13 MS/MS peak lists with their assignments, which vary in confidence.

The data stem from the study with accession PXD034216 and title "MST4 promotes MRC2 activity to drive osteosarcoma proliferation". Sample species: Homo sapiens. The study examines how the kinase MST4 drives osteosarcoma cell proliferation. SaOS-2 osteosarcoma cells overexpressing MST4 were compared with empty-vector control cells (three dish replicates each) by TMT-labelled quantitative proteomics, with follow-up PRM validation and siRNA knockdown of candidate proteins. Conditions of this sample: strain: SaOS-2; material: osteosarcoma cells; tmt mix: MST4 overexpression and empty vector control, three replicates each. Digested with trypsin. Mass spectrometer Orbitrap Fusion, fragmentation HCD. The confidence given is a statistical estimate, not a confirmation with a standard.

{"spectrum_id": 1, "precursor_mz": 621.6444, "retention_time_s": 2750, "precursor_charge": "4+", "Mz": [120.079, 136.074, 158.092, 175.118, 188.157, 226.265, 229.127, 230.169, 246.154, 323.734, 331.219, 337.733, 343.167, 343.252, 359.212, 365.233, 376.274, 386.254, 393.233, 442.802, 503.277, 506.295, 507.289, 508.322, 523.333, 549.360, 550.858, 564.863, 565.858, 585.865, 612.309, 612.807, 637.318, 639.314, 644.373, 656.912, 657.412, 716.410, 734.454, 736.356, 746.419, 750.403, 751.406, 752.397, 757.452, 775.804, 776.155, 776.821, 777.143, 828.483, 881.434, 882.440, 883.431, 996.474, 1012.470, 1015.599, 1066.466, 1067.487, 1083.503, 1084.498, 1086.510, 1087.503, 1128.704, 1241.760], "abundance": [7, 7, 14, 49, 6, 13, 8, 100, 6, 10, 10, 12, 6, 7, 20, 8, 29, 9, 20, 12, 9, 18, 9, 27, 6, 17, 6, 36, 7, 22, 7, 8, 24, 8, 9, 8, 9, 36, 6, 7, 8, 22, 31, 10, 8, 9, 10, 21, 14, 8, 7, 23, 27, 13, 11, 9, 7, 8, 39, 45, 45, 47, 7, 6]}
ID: (tmt)-SK(tmt)PLMLIAPK(tmt)PQDK(tmt) isolated at M+1 (very strong)
Molecular formula: C103[13C]16H204N22[15N]4O27S
Share of listed intensity explained: 30%
Order taken from the database: S1-K2, P9-K10, P11-Q12
Peak labels:
230.169 → cleaved tag
246.154 → y2^2+
337.733 → b2^2+
376.274 → y1
386.254 → b3^2+
442.802 → b4^2+
508.322 → b5^2+
564.863 → b6^2+
585.865 → y6^2+
656.912 → b8^2+
657.412 → b8^2+ isotope
716.410 → y4
734.454 → y9^2+
1128.704 → b6
1241.760 → y7

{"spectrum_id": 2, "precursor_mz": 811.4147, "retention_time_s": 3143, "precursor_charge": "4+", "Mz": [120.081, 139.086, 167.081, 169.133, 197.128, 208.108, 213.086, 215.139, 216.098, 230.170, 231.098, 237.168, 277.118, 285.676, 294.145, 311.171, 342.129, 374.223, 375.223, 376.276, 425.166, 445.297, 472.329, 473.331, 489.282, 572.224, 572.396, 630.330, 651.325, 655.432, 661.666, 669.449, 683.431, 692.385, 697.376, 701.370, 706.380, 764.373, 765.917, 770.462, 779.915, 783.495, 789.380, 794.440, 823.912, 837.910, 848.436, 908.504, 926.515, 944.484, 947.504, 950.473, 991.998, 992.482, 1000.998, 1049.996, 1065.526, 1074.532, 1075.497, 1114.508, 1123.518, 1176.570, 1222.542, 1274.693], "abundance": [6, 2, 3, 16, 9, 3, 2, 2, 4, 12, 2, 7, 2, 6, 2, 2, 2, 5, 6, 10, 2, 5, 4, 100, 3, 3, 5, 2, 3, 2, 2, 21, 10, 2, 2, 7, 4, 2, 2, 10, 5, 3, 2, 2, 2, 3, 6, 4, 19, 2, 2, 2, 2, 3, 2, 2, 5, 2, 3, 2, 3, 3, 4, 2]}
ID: (tmt)-GSVPLSSS(ph)PPATHFPDETEITNPVPK(tmt) (moderate); alternatively (tmt)-GSVPLSS(ph)SPPATHFPDETEITNPVPK(tmt) (very weak)
Positional isomers that this scan does not fully resolve.
Peak labels (best match):
120.081 → immonium F
169.133 → internal-VP-CO
197.128 → internal-VP
213.086 → internal-PD
215.139 → internal-IT
216.098 → internal-TN
230.170 → cleaved tag
231.098 → internal-ET
237.168 → y2^2+
311.171 → internal-NPV
342.129 → internal-PDE
374.223 → b2
376.276 → y1
445.297 → a3
473.331 → y2
572.224 → internal-PDETE
572.396 → y3
651.325 → internal-PPATHF
655.432 → a5
669.449 → y4
683.431 → b5
764.373 → b13^2+
770.462 → b6
783.495 → y5
837.910 → b14^2+
926.515 → b8-H3PO4
1049.996 → b18-H2O^2+
1074.532 → b19-H3PO4^2+
1114.508 → b19-H2O^2+
1123.518 → b19^2+

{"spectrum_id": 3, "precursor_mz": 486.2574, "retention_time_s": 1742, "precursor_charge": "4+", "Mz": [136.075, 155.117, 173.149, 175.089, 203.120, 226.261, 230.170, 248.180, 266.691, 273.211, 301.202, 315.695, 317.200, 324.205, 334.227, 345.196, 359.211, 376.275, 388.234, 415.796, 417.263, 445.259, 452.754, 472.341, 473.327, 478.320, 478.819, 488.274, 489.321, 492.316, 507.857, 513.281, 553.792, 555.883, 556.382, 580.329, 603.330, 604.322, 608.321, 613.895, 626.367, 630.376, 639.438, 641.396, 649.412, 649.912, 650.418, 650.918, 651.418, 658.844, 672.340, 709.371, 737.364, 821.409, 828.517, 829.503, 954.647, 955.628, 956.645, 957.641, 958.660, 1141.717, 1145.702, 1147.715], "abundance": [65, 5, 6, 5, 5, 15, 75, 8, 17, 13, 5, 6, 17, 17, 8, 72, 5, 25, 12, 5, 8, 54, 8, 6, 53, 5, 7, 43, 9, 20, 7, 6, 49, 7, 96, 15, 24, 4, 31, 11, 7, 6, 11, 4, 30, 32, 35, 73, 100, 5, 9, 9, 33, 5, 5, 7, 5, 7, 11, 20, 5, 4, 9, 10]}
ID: (tmt)-SQYEVMAEQN(deam)RK(tmt) (very strong)
Molecular formula: C77[13C]8H138N20[15N]2O27S
Share of listed intensity explained: 40%
Order taken from the database: none
Peak labels:
136.075 → immonium Y
230.170 → cleaved tag
266.691 → y2^2+
315.695 → y3-NH3^2+
317.200 → b1
324.205 → y3^2+
376.275 → y1
388.234 → y4^2+
417.263 → a2
445.259 → b2
452.754 → y5^2+
488.274 → y6^2+
553.792 → y7^2+
580.329 → a3
603.330 → y8^2+
608.321 → b3
630.376 → y3-NH3
658.844 → y9-H2O^2+
709.371 → a4
737.364 → b4

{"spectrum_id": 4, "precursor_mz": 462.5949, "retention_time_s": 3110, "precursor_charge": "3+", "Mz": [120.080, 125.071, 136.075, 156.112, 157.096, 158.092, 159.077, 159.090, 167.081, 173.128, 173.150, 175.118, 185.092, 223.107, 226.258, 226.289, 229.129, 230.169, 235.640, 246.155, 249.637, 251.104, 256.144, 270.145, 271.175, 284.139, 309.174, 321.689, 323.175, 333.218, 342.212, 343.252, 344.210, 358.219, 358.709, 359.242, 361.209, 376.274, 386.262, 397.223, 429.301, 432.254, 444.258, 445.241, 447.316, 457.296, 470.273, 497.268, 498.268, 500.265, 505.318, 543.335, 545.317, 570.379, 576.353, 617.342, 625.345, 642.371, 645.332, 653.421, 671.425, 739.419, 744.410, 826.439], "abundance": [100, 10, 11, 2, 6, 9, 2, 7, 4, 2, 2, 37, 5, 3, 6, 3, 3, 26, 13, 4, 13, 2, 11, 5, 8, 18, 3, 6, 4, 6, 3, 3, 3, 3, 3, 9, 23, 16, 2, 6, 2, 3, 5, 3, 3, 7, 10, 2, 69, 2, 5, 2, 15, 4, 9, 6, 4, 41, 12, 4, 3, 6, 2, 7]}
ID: (tmt)-MHFVPWLAR (very strong)
Molecular formula: C64[13C]4H101N16[15N]O12S
Share of listed intensity explained: 70%
Order taken from the database: none
Peak labels:
120.080 → immonium F
158.092 → y1-NH3
159.090 → immonium W
175.118 → y1
229.129 → y2-NH3
230.169 → cleaved tag
246.155 → y2
249.637 → b2^2+
256.144 → internal-PW-CO
284.139 → internal-PW
321.689 → y5^2+
323.175 → b3^2+
333.218 → a1
342.212 → y3-NH3
359.242 → y3
361.209 → b1
397.223 → internal-PWL
470.273 → a2
498.268 → b2
545.317 → y4
617.342 → a3
625.345 → y5-NH3
642.371 → y5
645.332 → b3
744.410 → b4

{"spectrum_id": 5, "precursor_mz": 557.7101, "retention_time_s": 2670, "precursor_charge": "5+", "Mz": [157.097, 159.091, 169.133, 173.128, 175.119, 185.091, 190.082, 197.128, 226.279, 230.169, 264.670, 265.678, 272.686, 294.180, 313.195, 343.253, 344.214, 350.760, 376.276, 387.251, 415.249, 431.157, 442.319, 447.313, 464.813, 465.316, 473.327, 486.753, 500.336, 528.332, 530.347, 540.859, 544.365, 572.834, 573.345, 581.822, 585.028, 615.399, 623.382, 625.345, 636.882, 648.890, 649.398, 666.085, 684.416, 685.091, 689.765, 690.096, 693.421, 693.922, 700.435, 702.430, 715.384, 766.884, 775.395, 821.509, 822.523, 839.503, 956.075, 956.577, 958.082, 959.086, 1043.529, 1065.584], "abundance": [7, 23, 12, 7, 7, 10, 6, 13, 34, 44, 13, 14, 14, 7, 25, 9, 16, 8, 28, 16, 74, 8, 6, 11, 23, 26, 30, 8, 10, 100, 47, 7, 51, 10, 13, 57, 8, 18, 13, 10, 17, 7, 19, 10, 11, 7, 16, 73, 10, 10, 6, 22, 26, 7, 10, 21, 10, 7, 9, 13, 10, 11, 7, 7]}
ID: (tmt)-NALPPVLTTVN(deam)GQSPPEHSAPAK(tmt) (strong)
Molecular formula: C118[13C]8H204N30[15N]2O38
Share of listed intensity explained: 49%
Order taken from the database: P4-V6, L7-V10, N11-Q13, P16-E17
Peak labels:
157.097 → internal-SP-CO
169.133 → internal-PV-CO
185.091 → internal-SP
197.128 → internal-PV
230.169 → cleaved tag
272.686 → y3^2+
294.180 → internal-PPV
344.214 → b1
376.276 → y1
387.251 → a2
415.249 → b2
447.313 → y2
500.336 → a3
528.332 → b3
544.365 → y3
581.822 → y9^2+
615.399 → y4
625.345 → y10^2+
684.416 → y5-H2O
702.430 → y5
766.884 → y13-NH3^2+
775.395 → y13^2+
821.509 → b6
839.503 → y6
1065.584 → y8

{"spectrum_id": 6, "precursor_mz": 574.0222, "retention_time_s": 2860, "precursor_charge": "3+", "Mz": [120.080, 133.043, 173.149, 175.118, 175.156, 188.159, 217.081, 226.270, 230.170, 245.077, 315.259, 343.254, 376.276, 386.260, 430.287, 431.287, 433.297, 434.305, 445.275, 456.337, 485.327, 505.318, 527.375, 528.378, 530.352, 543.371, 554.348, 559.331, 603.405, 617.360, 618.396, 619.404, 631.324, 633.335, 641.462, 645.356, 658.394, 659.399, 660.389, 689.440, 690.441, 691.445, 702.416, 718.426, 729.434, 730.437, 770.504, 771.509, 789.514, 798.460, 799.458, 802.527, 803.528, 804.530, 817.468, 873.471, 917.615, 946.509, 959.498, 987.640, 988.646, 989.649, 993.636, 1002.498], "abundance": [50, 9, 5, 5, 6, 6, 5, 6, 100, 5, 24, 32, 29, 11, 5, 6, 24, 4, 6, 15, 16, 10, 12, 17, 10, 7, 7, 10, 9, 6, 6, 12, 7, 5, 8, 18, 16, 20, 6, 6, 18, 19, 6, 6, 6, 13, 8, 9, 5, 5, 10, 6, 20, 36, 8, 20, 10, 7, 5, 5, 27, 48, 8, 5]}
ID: (tmt)-RYGLIGLN(deam)GIGK(tmt) (moderate)
Peak labels:
230.170 → cleaved tag
376.276 → y1
433.297 → y2
445.275 → b6^2+
559.331 → b8^2+
603.405 → y4
702.416 → b4-NH3
718.426 → y5

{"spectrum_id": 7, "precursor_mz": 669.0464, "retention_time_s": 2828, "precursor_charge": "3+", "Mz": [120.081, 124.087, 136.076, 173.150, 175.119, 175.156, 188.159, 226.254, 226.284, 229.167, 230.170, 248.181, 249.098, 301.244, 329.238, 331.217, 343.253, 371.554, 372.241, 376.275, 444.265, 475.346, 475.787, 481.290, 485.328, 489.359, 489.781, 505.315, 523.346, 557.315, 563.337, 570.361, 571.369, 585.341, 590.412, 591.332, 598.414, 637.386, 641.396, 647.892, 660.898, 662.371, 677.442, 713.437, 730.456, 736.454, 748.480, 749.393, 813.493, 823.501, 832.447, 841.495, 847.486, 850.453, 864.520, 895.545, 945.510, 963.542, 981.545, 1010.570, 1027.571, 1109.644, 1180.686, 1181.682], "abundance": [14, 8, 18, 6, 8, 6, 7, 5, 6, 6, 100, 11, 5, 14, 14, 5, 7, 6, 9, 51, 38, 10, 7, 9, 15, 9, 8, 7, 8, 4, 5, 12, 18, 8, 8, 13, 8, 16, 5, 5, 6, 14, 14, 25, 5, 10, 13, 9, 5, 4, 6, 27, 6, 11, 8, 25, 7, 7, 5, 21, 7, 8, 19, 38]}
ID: (tmt)-AALLN(deam)QHYQVNFK(tmt) (very strong)
Molecular formula: C87[13C]8H147N21[15N]2O24
Share of listed intensity explained: 40%
Order taken from the database: A1-A2
Peak labels:
120.081 → immonium F
136.076 → immonium Y
230.170 → cleaved tag
372.241 → b2
376.275 → y1
485.328 → b3
489.781 → b7^2+
523.346 → y2
598.414 → b4
637.386 → y3
713.437 → b5
736.454 → y4
841.495 → b6
847.486 → y5-NH3
864.520 → y5
1027.571 → y6

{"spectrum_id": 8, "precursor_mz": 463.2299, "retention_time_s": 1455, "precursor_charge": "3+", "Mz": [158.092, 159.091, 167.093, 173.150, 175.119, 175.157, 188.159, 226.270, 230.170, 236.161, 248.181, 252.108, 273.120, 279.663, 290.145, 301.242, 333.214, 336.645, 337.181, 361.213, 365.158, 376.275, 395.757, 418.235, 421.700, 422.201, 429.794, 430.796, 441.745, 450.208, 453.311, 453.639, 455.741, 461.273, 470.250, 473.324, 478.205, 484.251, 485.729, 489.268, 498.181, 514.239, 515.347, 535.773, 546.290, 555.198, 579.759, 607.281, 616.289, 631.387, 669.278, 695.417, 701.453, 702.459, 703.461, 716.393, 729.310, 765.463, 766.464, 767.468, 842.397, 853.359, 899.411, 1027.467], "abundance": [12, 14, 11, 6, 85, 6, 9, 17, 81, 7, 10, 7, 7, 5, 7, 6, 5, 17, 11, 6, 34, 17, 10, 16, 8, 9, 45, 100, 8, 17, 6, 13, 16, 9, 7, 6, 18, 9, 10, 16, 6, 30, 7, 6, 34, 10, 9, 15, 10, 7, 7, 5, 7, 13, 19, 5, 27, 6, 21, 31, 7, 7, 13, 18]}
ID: (tmt)-MGAGLGH(cam)GMDR (moderate)
Peak labels:
158.092 → y1-NH3
175.119 → y1
230.170 → cleaved tag
252.108 → internal-GH(cam)
273.120 → y2-NH3
290.145 → y2
333.214 → a1
336.645 → y5^2+
361.213 → b1
365.158 → y6^2+
418.235 → b2
421.700 → y7^2+
422.201 → y7^2+ isotope
450.208 → y8^2+
455.741 → b7^2+
461.273 → a3
478.205 → y4
484.251 → b8^2+
485.729 → y9^2+
489.268 → b3
514.239 → y10^2+
546.290 → b4
607.281 → b10^2+
716.393 → b6
729.310 → y6
842.397 → y7
899.411 → y8
1027.467 → y10

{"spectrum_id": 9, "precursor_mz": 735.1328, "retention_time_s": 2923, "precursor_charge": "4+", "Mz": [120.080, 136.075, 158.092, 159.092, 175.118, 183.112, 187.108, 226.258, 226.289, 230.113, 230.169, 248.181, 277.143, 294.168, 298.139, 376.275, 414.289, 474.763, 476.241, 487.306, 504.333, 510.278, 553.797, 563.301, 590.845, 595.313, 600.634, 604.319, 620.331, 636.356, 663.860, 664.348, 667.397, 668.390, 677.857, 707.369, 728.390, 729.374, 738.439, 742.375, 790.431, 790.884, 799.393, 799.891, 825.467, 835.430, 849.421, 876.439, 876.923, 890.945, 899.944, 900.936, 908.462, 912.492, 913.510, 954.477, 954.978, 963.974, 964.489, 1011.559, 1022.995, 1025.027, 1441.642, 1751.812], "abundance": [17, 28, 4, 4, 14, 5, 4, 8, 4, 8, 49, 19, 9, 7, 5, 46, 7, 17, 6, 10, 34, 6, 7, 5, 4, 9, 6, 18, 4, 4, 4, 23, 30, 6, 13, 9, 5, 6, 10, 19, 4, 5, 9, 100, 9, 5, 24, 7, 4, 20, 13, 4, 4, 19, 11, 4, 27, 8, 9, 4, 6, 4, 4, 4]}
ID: (tmt)-MDK(tmt)N(deam)ASTFEDVTQVSSAYQK(tmt) (very strong)
Molecular formula: C119[13C]12H208N27[15N]3O43S
Share of listed intensity explained: 70%
Order taken from the database: M1-D2, K3-N4
Peak labels:
120.080 → immonium F
136.075 → immonium Y
187.108 → internal-VS
230.113 → internal-TQ
230.169 → cleaved tag
376.275 → y1
474.763 → b4^2+
476.241 → b2
487.306 → y2-NH3
504.333 → y2
510.278 → b5^2+
553.797 → b6^2+
595.313 → b7-H2O^2+
604.319 → b7^2+
667.397 → y3
677.857 → b8^2+
738.439 → y4
742.375 → b9^2+
790.884 → b10-H2O^2+
799.891 → b10^2+
825.467 → y5
849.421 → b11^2+
890.945 → b12-H2O^2+
899.944 → b12^2+
912.492 → y6
954.978 → b13-H2O^2+
963.974 → b13^2+
1011.559 → y7

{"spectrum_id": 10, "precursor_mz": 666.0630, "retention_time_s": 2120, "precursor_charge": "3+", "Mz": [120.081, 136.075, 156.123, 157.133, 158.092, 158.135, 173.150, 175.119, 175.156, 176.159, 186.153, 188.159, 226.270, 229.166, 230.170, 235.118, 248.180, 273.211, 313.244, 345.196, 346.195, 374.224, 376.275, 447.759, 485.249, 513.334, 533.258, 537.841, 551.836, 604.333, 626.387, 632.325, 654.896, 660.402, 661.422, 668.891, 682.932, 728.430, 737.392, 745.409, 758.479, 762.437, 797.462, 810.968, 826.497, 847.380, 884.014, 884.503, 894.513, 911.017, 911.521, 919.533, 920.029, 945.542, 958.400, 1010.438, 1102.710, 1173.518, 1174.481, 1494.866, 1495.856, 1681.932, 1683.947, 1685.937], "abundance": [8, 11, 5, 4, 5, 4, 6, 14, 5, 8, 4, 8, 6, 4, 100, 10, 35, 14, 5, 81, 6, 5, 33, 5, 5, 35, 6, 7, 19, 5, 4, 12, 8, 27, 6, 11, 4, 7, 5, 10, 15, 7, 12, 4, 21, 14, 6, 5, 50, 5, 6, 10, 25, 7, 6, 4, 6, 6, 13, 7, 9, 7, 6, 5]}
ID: (tmt)-N(deam)GMVLK(tmt)PHFHK(tmt) (very strong)
Molecular formula: C84[13C]12H153N20[15N]3O20S
Share of listed intensity explained: 56%
Order taken from the database: G2-M3
Peak labels:
120.081 → immonium F
230.170 → cleaved tag
235.118 → internal-PH
345.196 → b1
374.224 → a2
376.275 → y1
447.759 → y5^2+
513.334 → y2
533.258 → b3
551.836 → b6^2+
604.333 → a4
626.387 → y6^2+
632.325 → b4
660.402 → y3
668.891 → b8^2+
682.932 → y7^2+
745.409 → b5
797.462 → y4
826.497 → y10^2+
894.513 → y5

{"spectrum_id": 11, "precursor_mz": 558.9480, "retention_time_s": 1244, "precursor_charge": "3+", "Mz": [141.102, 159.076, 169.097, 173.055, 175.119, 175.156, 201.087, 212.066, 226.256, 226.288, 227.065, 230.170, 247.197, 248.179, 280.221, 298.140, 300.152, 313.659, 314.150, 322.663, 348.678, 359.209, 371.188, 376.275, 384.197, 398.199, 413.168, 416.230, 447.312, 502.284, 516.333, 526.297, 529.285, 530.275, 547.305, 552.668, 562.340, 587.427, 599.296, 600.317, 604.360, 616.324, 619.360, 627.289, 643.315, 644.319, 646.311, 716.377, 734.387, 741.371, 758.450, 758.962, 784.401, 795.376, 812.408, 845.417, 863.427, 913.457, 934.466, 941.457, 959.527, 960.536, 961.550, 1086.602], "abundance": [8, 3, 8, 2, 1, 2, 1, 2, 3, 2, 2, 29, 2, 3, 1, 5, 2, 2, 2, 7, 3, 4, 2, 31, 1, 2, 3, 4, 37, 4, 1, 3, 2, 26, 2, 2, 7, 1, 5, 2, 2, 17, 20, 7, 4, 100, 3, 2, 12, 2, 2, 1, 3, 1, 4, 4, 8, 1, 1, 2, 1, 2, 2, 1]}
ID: (tmt)-EGNNPAEN(deam)GDAK(tmt) (very strong)
Molecular formula: C63[13C]8H113N17[15N]2O27
Share of listed intensity explained: 81%
Order taken from the database: none
Peak labels:
141.102 → internal-PA-CO
169.097 → internal-PA
173.055 → internal-N(deam)G
201.087 → internal-AE
230.170 → cleaved tag
298.140 → internal-PAE
359.209 → b1
376.275 → y1
413.168 → internal-PAEN(deam)
416.230 → b2
447.312 → y2
502.284 → a3
530.275 → b3
562.340 → y3
616.324 → a4
619.360 → y4
627.289 → b4-NH3
644.319 → b4
716.377 → y5-H2O
734.387 → y5
741.371 → b5
795.376 → b6-NH3
812.408 → b6
845.417 → y6-H2O
863.427 → y6
913.457 → a7
934.466 → y7
941.457 → b7

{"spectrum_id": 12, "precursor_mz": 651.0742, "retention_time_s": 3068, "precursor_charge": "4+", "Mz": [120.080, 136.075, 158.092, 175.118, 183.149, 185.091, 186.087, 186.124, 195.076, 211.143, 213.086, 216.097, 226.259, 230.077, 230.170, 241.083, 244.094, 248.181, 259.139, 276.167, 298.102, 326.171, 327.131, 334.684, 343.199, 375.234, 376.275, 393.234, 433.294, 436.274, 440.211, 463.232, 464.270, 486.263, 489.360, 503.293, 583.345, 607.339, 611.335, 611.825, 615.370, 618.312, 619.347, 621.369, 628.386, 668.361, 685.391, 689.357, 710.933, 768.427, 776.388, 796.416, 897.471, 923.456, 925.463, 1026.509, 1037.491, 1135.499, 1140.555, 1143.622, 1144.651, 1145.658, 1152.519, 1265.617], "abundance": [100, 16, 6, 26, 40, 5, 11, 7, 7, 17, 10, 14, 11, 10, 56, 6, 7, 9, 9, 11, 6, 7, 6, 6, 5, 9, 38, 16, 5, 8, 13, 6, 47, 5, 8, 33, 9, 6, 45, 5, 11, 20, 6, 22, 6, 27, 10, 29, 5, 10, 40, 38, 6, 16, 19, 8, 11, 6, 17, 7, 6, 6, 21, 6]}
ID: (tmt)-YAFGQETNVPLN(deam)NFSADQVTR (moderate); alternatively (tmt)-YAFGQETNVPLNN(deam)FSADQVTR (very weak)
Peak labels (best match):
120.080 → immonium F
136.075 → immonium Y
158.092 → y1-NH3
175.118 → y1
183.149 → internal-PL-CO
186.087 → internal-GQ
211.143 → internal-PL
216.097 → internal-TN
230.077 → internal-N(deam)N
230.170 → cleaved tag
244.094 → internal-DQ
259.139 → y2-NH3
276.167 → y2
326.171 → internal-PLN(deam)
375.234 → y3
393.234 → b1
436.274 → a2
440.211 → internal-PLN(deam)N
464.270 → b2
486.263 → y4-NH3
503.293 → y4
583.345 → a3
611.335 → b3
618.312 → y5
668.361 → b4
689.357 → y6
768.427 → a5
776.388 → y7
796.416 → b5
897.471 → a6
923.456 → y8
925.463 → b6
1026.509 → b7
1037.491 → y9
1135.499 → y10-NH3
1140.555 → b8
1152.519 → y10
1265.617 → y11

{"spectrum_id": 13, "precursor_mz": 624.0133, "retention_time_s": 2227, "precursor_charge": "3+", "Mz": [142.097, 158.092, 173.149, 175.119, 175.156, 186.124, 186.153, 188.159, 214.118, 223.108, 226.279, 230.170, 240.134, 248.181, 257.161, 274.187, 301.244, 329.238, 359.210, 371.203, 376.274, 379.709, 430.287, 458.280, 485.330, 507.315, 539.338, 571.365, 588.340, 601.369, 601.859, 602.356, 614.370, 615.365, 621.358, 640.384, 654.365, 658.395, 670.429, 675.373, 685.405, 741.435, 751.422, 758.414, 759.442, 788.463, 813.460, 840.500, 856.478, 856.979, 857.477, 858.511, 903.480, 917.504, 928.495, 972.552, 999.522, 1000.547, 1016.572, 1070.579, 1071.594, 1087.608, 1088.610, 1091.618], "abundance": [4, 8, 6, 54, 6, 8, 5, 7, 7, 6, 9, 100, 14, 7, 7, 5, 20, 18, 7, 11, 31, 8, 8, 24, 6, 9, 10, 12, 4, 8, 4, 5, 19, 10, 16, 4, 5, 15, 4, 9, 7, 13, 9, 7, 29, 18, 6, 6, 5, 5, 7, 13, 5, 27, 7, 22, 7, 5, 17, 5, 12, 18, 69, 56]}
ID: (tmt)-AALEAQN(deam)ALHNMK(tmt) (very strong)
Molecular formula: C75[13C]8H138N20[15N]2O24S
Share of listed intensity explained: 26%
Order taken from the database: A1-L3
Peak labels:
230.170 → cleaved tag
371.203 → y4-NH3^2+
376.274 → y1
379.709 → y4^2+
485.330 → b3
507.315 → y2
614.370 → b4
621.358 → y3
685.405 → b5
758.414 → y4
813.460 → b6
928.495 → b7
999.522 → b8